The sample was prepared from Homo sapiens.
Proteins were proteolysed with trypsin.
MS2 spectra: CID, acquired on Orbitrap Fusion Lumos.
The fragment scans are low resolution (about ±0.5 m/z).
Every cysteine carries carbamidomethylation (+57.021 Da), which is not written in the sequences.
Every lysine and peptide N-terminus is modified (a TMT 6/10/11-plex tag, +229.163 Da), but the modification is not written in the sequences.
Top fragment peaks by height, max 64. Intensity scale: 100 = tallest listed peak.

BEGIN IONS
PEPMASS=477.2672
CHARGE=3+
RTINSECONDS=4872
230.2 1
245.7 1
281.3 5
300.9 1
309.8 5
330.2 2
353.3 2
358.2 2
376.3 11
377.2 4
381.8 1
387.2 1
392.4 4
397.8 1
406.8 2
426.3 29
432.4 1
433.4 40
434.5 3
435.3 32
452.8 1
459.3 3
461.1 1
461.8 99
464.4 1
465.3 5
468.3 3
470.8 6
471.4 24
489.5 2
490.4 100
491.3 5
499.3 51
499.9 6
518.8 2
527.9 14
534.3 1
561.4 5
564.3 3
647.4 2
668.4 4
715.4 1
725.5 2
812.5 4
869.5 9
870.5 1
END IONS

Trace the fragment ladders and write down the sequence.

Neutral mass 1428.780 Da (precursor m/z 477.2672, 3+).

The y series goes from the C-terminus, and its starting value is water plus a proton (19.018):
y1 376.3: +357.3 = K(+229.16)
y2 433.4: +57.1 = G
y3 490.4: +57.0 = G
y4 561.4: +71.0 = A
How far from the last y ion to MH+? 868.4 = residues left unassigned

b series read N-terminus first; origin at a proton (1.007):
b(n) 668.4: +667.4 = residues left unassigned
b(n) 725.5: +57.1 = G
b(n) 812.5: +87.0 = S
b(n) 869.5: +57.0 = G

Partial sequence: <667.4>GSGAGGK.

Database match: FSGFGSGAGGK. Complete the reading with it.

667.4: (tmt)-FSGF, 667.353 by calculation
Whole peptide: calculated 1428.777 Da, measured 1428.780.

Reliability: 99%
Fragment annotation: 281.3 is y4(2+) | 309.8 is y5(2+) | 376.3 is y1 | 406.8 is b6(2+) | 426.3 is b7-18(2+) | 433.4 is y2 | 434.5 is y2 M+1 | 435.3 is b7(2+) | 461.8 is b8-18(2+) | 470.8 is b8(2+) | 490.4 is y3 | 491.3 is y3 M+1 | 499.3 is b9(2+) | 561.4 is y4 | 668.4 is b4 | 725.5 is b5 | 812.5 is b6 | 869.5 is b7 | 870.5 is b7 M+1